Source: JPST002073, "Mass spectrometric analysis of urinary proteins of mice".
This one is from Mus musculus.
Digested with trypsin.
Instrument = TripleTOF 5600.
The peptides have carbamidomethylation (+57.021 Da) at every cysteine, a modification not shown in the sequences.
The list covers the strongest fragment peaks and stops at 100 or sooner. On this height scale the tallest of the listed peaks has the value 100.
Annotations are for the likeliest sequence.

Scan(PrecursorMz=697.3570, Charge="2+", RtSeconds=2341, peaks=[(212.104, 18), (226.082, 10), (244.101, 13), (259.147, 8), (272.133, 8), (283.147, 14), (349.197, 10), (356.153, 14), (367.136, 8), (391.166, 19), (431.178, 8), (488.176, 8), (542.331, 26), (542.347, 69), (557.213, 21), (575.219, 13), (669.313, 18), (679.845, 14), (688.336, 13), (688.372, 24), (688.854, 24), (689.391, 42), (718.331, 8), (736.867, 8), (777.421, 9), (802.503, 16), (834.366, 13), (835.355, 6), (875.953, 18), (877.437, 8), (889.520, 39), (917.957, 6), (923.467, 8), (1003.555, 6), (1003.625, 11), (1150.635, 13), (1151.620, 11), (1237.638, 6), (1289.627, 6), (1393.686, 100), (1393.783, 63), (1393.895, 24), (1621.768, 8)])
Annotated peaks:
y5 542.331
y6 689.391
y8 889.520
y9 1003.555
y10 1150.635
b3 391.166
b2-H2O 226.082
b4-NH3 488.176
b5-NH3 575.219
b7-H2O 834.366
b7-NH3 835.355
prec-NH3 2+ 688.854
Best hit: QDFNSLFPNAIK (0.90)
PTMs: none | Elemental formula: C64H96N16O19 | Calculated monoisotopic mass: 1392.7038 Da | Error: -3.1 ppm | Share of listed intensity explained: 28% | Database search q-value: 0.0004 | Protein: Resistin (Retn, Q99P87) | Location: 38-49 | Neutral mass: 1392.699 Da | Order not shown by the fragments: Q1-D2, S5-L6, P8-K12